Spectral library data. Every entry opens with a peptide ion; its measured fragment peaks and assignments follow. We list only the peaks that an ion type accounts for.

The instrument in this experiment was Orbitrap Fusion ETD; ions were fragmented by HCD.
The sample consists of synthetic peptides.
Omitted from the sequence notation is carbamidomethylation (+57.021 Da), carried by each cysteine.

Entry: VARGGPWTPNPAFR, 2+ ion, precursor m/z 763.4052
productMz = 754.897, relInt = 100, label = precursor-NH3²⁺
productMz = 754.398, relInt = 88, label = precursor-H2O²⁺
productMz = 175.119, relInt = 80, label = y1
productMz = 701.377, relInt = 69, label = y6
productMz = 1199.594, relInt = 68, label = y11
productMz = 1036.532, relInt = 65, label = b10
productMz = 825.435, relInt = 49, label = b8
productMz = 327.214, relInt = 47, label = b3
productMz = 490.278, relInt = 38, label = y4
productMz = 1351.686, relInt = 34, label = b13
productMz = 473.252, relInt = 33, label = y4-NH3
productMz = 669.836, relInt = 27, label = y12-NH3²⁺
productMz = 1085.549, relInt = 23, label = y9
productMz = 802.426, relInt = 23, label = y7
productMz = 1204.608, relInt = 18, label = b12
productMz = 724.386, relInt = 18, label = b7
productMz = 305.161, relInt = 18, label = y2-NH3
productMz = 684.345, relInt = 17, label = y6-NH3
productMz = 678.358, relInt = 16, label = y12²⁺
productMz = 808.402, relInt = 9, label = b8-NH3
productMz = 518.769, relInt = 9, label = b10²⁺
productMz = 212.103, relInt = 8, label = PN internal
productMz = 1142.573, relInt = 7, label = y10
productMz = 567.295, relInt = 7, label = b11²⁺
productMz = 1176.633, relInt = 7, label = a12
productMz = 1019.508, relInt = 6, label = b10-NH3
productMz = 1323.700, relInt = 6, label = a13
productMz = 713.878, relInt = 6, label = y13²⁺
productMz = 543.285, relInt = 6, label = y9²⁺
productMz = 519.278, relInt = 6, label = b10²⁺ isotope
productMz = 171.112, relInt = 6, label = b2
productMz = 587.293, relInt = 6, label = y5-NH3
Conf.: confident

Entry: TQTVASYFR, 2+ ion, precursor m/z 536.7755
productMz = 843.436, relInt = 100, label = y7
productMz = 643.320, relInt = 52, label = y5
productMz = 230.113, relInt = 49, label = b2
productMz = 742.388, relInt = 35, label = y6
productMz = 572.282, relInt = 19, label = y4
productMz = 313.151, relInt = 13, label = b3-H2O
productMz = 331.161, relInt = 10, label = b3
productMz = 527.769, relInt = 9, label = precursor-H2O²⁺
productMz = 477.246, relInt = 7, label = y8-H2O²⁺
productMz = 954.465, relInt = 6, label = y8-NH3
productMz = 175.119, relInt = 5, label = y1
productMz = 485.251, relInt = 5, label = y3
productMz = 412.219, relInt = 5, label = b4-H2O
productMz = 212.103, relInt = 5, label = b2-H2O
productMz = 202.118, relInt = 5, label = a2
productMz = 825.427, relInt = 5, label = y7-H2O
productMz = 213.087, relInt = 4, label = b2-NH3
productMz = 322.188, relInt = 3, label = y2
productMz = 173.129, relInt = 3, label = TV-CO internal
productMz = 120.080, relInt = 2, label = F immonium
productMz = 136.075, relInt = 2, label = Y immonium
productMz = 305.161, relInt = 2, label = y2-NH3
productMz = 413.218, relInt = 2, label = b4-H2O isotope
productMz = 486.248, relInt = 2, label = y8²⁺
productMz = 626.294, relInt = 2, label = y5-NH3
productMz = 183.113, relInt = 2, label = TV-H2O internal
productMz = 201.123, relInt = 2, label = TV internal
productMz = 625.308, relInt = 1, label = y5-H2O
productMz = 483.256, relInt = 1, label = b5-H2O
productMz = 555.257, relInt = 1, label = y4-NH3
Conf.: confident